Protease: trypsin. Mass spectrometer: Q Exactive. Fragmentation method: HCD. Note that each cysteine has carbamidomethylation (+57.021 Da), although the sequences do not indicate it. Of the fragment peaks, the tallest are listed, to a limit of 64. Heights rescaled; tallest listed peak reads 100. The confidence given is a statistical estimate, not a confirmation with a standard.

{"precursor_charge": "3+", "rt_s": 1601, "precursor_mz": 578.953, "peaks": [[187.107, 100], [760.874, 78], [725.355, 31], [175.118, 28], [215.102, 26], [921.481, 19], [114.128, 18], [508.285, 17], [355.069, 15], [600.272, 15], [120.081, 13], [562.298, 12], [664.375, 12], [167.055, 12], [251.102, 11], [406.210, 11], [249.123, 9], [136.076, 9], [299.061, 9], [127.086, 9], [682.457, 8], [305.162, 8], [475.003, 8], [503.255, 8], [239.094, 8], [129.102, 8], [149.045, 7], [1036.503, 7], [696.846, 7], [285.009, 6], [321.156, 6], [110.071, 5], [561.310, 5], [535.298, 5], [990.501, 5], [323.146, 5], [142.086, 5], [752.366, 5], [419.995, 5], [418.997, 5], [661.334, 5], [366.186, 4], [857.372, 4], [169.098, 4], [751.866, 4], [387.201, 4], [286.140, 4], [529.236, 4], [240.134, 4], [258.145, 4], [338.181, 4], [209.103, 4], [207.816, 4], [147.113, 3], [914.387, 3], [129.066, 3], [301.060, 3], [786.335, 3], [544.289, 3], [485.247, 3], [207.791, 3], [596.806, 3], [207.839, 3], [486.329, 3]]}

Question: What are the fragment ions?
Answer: 129.066 = int. AG | 136.076 = imm Y | 175.118 = y1 | 187.107 = a2 | 215.102 = b2 | 258.145 = a3 | 286.140 = b3 | 321.156 = y2-17 | 338.181 = y2 | 508.285 = y4 | 596.806 = y11^2 | 664.375 = y6 | 696.846 = y13^2 | 725.355 = y14^2 | 751.866 = y15-18^2 | 752.366 = y15-17^2 | 760.874 = y15^2 | 921.481 = y9 | 1036.503 = y10

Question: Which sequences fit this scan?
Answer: DVAGAERN[Deamidated]GAEGVGLYR (confidence 98%)

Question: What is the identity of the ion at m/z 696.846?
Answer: m/z 696.846: y13^2, the last 13 residues (AERNGAEGVGLYR), charge 2+.

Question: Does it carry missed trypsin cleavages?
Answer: Number missed: 1, directly after R7.